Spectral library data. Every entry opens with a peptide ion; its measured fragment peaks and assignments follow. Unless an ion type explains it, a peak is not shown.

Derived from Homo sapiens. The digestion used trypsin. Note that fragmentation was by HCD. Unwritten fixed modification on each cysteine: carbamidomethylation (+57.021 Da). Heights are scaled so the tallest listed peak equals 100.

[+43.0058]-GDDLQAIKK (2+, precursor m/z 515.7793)
101.035 70 b1
101.071 10 Imm-Q
129.102 91 y1-18
130.086 40 y1-17
147.112 89 y1
201.122 19 internal-DL-28
216.061 41 b2
229.117 5 internal-DL
231.060 5 internal-DD
242.149 15 internal-LQ
242.186 14 internal-IK
257.196 18 y2-18
275.207 82 y2
303.094 9 a3
313.186 22 internal-LQA
331.087 100 b3
350.738 42 y6(2+)
388.290 26 y3
399.737 9 y7-17(2+)
408.251 68 y7(2+)
416.178 19 a4
428.214 13 internal-DLQA
444.170 48 b4
459.327 91 y4
465.765 36 y8(2+)
506.776 21 precursor-18(2+)
507.266 68 precursor-17(2+)
570.361 34 y5-17
572.225 17 b5
587.387 93 y5
643.267 53 b6
700.469 61 y6
815.495 54 y7
930.526 24 y8
Confidence in the match: 99%

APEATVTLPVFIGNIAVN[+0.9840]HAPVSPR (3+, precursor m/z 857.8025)
120.081 16 Imm-F
141.102 13 a2
169.097 15 b2
169.134 19 internal-PV-28
175.119 7 y1
197.129 21 internal-PV
199.108 12 internal-PE-28
201.087 8 internal-EA
201.124 5 internal-TV
227.103 33 internal-PE
233.165 8 internal-FI-28
261.160 8 internal-FI
272.172 14 y2
280.130 10 b3-18
284.161 7 internal-PVS
285.158 7 internal-IGN
298.140 60 b3
344.197 23 internal-PVF
359.205 12 y3
369.177 7 b4
399.188 6 internal-PEAT
457.282 9 internal-LPVF
470.228 5 b5
538.301 5 y5-17
551.280 11 b6-18
555.326 77 y5
626.364 37 y6
652.329 8 b7-18
763.421 100 y7
783.424 8 b8
796.929 5 y15(2+)
878.451 46 y8
894.988 8 y17(2+)
895.493 12 y17(2+) isotope
977.519 29 y9
979.540 14 b10
1030.551 6 y10-18
1048.558 42 y10
1161.640 8 y11
1275.688 6 y12
1332.708 21 y13
1445.793 6 y14
Confidence in the match: 99%

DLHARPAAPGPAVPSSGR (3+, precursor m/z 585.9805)
110.072 30 Imm-H
141.102 10 internal-PA-28
155.082 10 internal-PG
157.097 6 internal-PS-28
158.093 3 y1-17
167.081 3 internal-PS-18
169.097 22 internal-PA
175.119 14 y1
185.091 3 internal-PS
201.123 14 a2
209.105 3 internal-HA
226.119 9 internal-APG
240.134 3 internal-PAA
252.133 14 y5(2+)
268.167 5 internal-PAV
319.172 6 y3
323.170 11 internal-APGP
348.170 6 b3-18
366.177 9 b3
385.712 3 y8(2+)
406.204 12 y4
416.724 9 b8(2+)
485.247 10 y5-18
486.233 9 y5-17
493.766 12 b10(2+)
503.258 100 y5
593.317 6 b5
602.325 15 y6
673.358 12 y7
695.877 7 y15(2+)
696.382 9 y15(2+) isotope
761.409 3 b7
770.415 15 y8
804.452 21 a8
827.435 19 y9
832.444 27 b8
924.485 8 y10
958.519 3 a10
959.513 3 a10 isotope
986.517 17 b10
1163.613 3 y13
Confidence in the match: 99%

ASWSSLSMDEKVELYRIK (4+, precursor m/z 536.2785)
102.055 9 Imm-E
104.053 9 Imm-M
129.102 27 y1-18
130.086 10 y1-17
131.081 17 a2
136.075 8 Imm-Y
147.113 21 y1
159.078 9 b2
159.091 100 Imm-W
173.129 21 internal-SL-28
201.123 16 internal-SL
246.123 21 internal-SW-28
247.073 5 internal-MD
260.197 9 y2
274.118 10 internal-SW
524.822 4 y8(2+)
579.357 15 y4
580.350 5 y9-18(2+)
646.858 29 y10(2+)
692.439 17 y5
712.383 22 y11(2+)
755.900 61 y12(2+)
812.438 9 y13(2+)
821.483 31 y6
855.958 18 y14(2+)
899.471 16 y15(2+)
899.973 31 y15(2+) isotope
920.554 20 y7
1048.643 5 y8
Confidence in the match: 99%